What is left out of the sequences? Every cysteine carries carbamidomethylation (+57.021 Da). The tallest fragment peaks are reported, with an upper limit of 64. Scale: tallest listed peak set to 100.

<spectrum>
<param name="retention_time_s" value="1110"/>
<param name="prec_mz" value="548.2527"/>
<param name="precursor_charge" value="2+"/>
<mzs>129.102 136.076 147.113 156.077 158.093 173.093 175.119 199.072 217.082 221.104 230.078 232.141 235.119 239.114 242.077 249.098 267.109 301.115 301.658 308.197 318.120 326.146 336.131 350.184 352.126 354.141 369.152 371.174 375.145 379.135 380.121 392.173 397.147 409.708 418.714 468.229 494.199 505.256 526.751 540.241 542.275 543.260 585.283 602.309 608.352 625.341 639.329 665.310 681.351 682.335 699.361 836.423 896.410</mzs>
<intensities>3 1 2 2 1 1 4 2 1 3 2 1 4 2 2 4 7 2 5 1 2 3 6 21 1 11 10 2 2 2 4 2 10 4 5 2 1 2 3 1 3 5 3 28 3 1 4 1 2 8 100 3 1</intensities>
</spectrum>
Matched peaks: y1 +R 175.119; y2 +G 232.141; y3 +C 392.173; y4 +L 505.256; y5 +P 602.309; y5^2 301.658; y6 +P 699.361; y6^2 350.184; y7 +H 836.423; y7^2 418.714; b3 +[Carbamyl]-SEH 397.147; b4 +P 494.199; y1-NH3 158.093; y3-NH3 375.145; y5-NH3 585.283; y6-NH3 682.335; b2-H2O 242.077; b3-H2O 379.135; a3 369.152; HP internal 235.119; EH-CO internal 239.114; EH-H2O internal 249.098; EH internal 267.109; PPL internal 308.197; PLC internal 371.174; PPLC internal 468.229
Shortlist:
1. [Carbamyl]-SEHPPLCGR [99%]
Formula: C44H70N16O15S
Calculated monoisotopic mass: 1094.4927 Da
Mass error: -1.7 ppm
Share of listed intensity explained: 75%
Source protein: Splicing factor 3B subunit 3 (SF3B3, Q15393)
Order not fixed by the main ion series: S1-E2

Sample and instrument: The sample comes from Homo sapiens. Recorded for this sample: clinical group: histologically normal; time: adult; material: CD4+ T cells; extract: basic reversed-phase peptide fractionation; method: basic reversed-phase fractionation, LTQ Orbitrap Elite; fraction: 09. Enzyme used for proteolysis: trypsin. Which fragmentation method? HCD.